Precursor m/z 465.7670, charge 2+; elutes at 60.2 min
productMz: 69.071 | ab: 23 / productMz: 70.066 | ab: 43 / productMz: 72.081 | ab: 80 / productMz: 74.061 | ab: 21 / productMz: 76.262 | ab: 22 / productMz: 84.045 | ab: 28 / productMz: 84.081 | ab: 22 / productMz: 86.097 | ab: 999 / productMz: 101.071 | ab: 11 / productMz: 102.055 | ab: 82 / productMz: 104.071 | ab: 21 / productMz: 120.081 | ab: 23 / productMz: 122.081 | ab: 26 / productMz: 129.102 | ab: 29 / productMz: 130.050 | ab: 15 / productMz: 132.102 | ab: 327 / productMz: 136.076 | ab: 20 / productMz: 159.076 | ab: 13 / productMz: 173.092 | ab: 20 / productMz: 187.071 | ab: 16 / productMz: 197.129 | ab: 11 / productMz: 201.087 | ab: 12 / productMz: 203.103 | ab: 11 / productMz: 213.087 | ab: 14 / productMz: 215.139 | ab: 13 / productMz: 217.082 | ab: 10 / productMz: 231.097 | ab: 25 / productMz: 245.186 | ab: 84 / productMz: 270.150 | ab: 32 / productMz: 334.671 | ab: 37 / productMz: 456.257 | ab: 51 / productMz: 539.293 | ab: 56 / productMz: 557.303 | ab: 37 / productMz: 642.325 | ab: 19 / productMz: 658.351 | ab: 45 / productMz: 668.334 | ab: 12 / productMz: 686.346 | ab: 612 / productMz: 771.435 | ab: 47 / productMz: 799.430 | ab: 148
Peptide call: REAVTEIL (75%); or TPTRTEII (20%)
More than one peptide fits the precursor and some of the fragments.
Interpreted peaks for the first candidate:
productMz: 69.071 | ab: 23 | ann: ? / productMz: 70.066 | ab: 43 | ann: ? / productMz: 72.081 | ab: 80 | ann: imm. V / productMz: 74.061 | ab: 21 | ann: imm. T / productMz: 76.262 | ab: 22 | ann: ? / productMz: 84.045 | ab: 28 | ann: imm. E-H2O / productMz: 84.081 | ab: 22 | ann: ? / productMz: 86.097 | ab: 999 | ann: imm. L/I / productMz: 101.071 | ab: 11 | ann: ? / productMz: 102.055 | ab: 82 | ann: imm. E / productMz: 104.071 | ab: 21 | ann: ? / productMz: 120.081 | ab: 23 | ann: ? / productMz: 122.081 | ab: 26 | ann: ? / productMz: 129.102 | ab: 29 | ann: ? / productMz: 130.050 | ab: 15 | ann: ? / productMz: 132.102 | ab: 327 | ann: y1+ / productMz: 136.076 | ab: 20 | ann: ? / productMz: 159.076 | ab: 13 | ann: ? / productMz: 173.092 | ab: 20 | ann: int. EA-CO / productMz: 187.071 | ab: 16 | ann: ? / productMz: 197.129 | ab: 11 | ann: ? / productMz: 201.087 | ab: 12 | ann: int. EA / productMz: 203.103 | ab: 11 | ann: int. TE-CO / productMz: 213.087 | ab: 14 | ann: int. TE-H2O / productMz: 215.139 | ab: 13 | ann: ? / productMz: 217.082 | ab: 10 | ann: ? / productMz: 231.097 | ab: 25 | ann: int. TE / productMz: 245.186 | ab: 84 | ann: y2+ / productMz: 270.150 | ab: 32 | ann: b5-H2O++ / productMz: 334.671 | ab: 37 | ann: b6-H2O++ / productMz: 456.257 | ab: 51 | ann: b4+ / productMz: 539.293 | ab: 56 | ann: b5-H2O+ / productMz: 557.303 | ab: 37 | ann: b5+ / productMz: 642.325 | ab: 19 | ann: ? / productMz: 658.351 | ab: 45 | ann: a6+ / productMz: 668.334 | ab: 12 | ann: b6-H2O+ / productMz: 686.346 | ab: 612 | ann: b6+ / productMz: 771.435 | ab: 47 | ann: a7+ / productMz: 799.430 | ab: 148 | ann: b7+

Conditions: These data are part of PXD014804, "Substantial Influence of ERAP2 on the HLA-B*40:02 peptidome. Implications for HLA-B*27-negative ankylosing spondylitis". Taxonomy: Homo sapiens. The study asks how the aminopeptidase ERAP2 shapes the peptide repertoire presented by HLA-B*40:02, an MHC class I allele linked to ankylosing spondylitis. HLA-B*40:02-bound peptides from wild-type and CRISPR ERAP2-knockout C1R-B*40:02 transfectant cells were compared by label-free quantitative LC-MS/MS, with three independent preparations per cell line. The sample: strain: HMy2.C1R transfected with HLA-B*40:02; material: B lymphoblastoid cells; extract: HLA class I-bound peptides (W6/32 immunoaffinity, acid elution). Enzyme: none (no digestion step). Mass spectrometer Q Exactive, fragmentation HCD.